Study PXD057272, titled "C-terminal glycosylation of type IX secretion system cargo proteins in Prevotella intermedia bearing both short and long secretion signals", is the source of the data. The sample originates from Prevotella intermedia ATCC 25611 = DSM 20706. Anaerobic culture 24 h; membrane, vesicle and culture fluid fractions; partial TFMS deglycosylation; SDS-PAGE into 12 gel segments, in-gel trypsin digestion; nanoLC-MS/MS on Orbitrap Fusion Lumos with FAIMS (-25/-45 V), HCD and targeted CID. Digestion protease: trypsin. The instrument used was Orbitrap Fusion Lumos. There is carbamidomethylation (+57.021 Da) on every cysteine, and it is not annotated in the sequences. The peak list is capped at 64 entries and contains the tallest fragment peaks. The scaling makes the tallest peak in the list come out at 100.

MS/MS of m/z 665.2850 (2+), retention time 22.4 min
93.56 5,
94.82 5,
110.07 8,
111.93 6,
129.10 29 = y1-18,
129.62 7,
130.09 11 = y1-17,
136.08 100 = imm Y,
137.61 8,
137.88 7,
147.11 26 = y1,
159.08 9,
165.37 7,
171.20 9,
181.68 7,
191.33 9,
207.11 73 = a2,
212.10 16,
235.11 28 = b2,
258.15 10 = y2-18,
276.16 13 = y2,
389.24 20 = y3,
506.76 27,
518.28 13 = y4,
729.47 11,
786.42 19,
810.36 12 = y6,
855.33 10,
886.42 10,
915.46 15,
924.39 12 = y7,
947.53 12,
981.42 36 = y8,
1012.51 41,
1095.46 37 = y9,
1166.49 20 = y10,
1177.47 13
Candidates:
- YANGNM[Dioxidation]EELEK (85%)
Error: +0.0 ppm | Intensity explained: 63% | Bonds covered: 9 of 10 | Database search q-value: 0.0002 | Protein match: 2-amino-3-ketobutyrate coenzyme A ligase (kbl, A0A2G9II59) | Position in protein: 152-162 | Neutral mass: 1328.555 Da